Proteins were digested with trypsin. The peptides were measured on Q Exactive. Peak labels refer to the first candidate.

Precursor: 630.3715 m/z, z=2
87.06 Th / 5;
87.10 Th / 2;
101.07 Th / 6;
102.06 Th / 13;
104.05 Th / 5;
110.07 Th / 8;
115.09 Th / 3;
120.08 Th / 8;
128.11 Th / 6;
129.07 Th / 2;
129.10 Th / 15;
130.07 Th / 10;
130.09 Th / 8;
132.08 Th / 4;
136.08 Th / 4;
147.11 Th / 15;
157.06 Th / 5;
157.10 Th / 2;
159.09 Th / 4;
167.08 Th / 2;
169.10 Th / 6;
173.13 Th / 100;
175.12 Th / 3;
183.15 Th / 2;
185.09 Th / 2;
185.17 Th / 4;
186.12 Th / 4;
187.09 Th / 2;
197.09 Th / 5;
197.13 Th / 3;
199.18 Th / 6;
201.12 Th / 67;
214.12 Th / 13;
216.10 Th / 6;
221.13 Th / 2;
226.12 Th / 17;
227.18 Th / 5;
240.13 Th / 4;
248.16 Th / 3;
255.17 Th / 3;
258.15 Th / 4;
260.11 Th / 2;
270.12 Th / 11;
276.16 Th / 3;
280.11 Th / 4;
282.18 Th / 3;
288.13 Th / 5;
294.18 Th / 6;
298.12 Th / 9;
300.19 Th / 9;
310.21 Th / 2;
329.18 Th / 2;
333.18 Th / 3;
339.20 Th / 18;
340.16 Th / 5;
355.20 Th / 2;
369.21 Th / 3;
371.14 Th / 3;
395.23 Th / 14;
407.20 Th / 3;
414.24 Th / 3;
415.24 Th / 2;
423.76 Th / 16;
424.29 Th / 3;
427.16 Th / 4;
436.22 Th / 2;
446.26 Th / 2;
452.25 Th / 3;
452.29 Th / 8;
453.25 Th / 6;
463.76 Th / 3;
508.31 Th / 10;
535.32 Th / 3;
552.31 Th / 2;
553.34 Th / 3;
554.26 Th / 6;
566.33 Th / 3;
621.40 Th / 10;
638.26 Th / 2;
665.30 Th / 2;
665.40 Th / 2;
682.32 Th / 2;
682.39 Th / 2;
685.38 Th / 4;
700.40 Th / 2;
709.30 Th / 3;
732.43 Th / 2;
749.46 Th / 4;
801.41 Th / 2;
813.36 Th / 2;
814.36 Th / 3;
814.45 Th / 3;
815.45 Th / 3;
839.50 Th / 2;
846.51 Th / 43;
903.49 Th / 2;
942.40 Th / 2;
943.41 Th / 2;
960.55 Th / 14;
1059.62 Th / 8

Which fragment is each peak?
147.11 (y1); 294.18 (y2); 395.23 (y3); 508.31 (y4); 621.40 (y5); 749.46 (y6); 846.51 (y7); 423.76 (y7²⁺); 960.55 (y8); 1059.62 (y9); 201.12 (b2); 300.19 (b3); 414.24 (b4); 129.10 (y1-H2O); 130.09 (y1-NH3); 732.43 (y6-NH3); 415.24 (y7-NH3²⁺); 282.18 (b3-H2O); 173.13 (a2); 186.12 (int. VN-CO); 199.18 (int. LI-CO); 214.12 (int. VN); 226.12 (int. PQ); 227.18 (int. LI); 339.20 (int. PQL); 340.16 (int. NPQ); 452.29 (int. PQLI); 453.25 (int. NPQL); 553.34 (int. PQLIT); 700.40 (int. PQLITF); 87.06 (imm(N)); 101.07 (imm(Q)); 120.08 (imm(F))

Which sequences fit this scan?
SIVNPQLITFK (99%)

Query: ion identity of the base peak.
For m/z 173.13, the assignment is a2: the first 2 residues (SI), charge 1+, minus CO.